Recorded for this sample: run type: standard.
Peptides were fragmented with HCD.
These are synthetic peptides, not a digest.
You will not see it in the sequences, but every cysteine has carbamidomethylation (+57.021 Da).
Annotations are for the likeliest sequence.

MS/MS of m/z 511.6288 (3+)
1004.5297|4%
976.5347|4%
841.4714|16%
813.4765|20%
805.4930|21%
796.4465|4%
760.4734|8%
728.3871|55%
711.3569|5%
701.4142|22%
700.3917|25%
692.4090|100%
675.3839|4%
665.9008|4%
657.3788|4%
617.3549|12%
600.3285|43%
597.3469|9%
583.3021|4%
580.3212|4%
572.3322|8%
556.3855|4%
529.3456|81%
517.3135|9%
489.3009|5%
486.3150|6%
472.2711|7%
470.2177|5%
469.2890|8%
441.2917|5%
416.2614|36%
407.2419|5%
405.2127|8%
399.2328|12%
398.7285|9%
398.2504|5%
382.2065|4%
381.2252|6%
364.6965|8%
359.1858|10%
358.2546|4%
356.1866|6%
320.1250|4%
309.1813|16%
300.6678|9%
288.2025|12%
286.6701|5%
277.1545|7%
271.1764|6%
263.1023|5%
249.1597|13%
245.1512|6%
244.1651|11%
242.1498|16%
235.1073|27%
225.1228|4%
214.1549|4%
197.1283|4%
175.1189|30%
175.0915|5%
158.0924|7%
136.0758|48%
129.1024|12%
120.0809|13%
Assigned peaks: 136.0758 = imm(Y) | 158.0924 = y1-NH3 | 175.0915 = a2 | 175.1189 = y1 | 214.1549 = int(LQ-CO) | 242.1498 = int(LQ) | 249.1597 = int(LY-CO) | 271.1764 = y2-NH3 | 277.1545 = int(LY) | 288.2025 = y2 | 300.6678 = b5^2+ | 356.1866 = b6-NH3^2+ | 359.1858 = b3 | 364.6965 = b6^2+ | 398.2504 = y3-H2O | 399.2328 = y3-NH3 | 405.2127 = int(QLY) | 416.2614 = y3 | 469.2890 = int(ARLQ) | 472.2711 = b4 | 529.3456 = y4 | 572.3322 = a5 | 583.3021 = b5-NH3 | 600.3285 = b5 | 665.9008 = y10^2+ | 675.3839 = y5-NH3 | 692.4090 = y5 | 700.3917 = a6 | 701.4142 = y11^2+ | 711.3569 = b6-NH3 | 728.3871 = b6 | 805.4930 = y6 | 813.4765 = a7 | 841.4714 = b7 | 976.5347 = a8 | 1004.5297 = b8
Peptide: MARLQQLYLQLR - 99%
PTMs: none | Formula: C68H117N21O17S | Calculated monoisotopic mass: 1531.8657 Da | Precursor mass error: -0.7 ppm | Backbone bonds with an ion: 11 of 11 | Observed mass: 1531.865 Da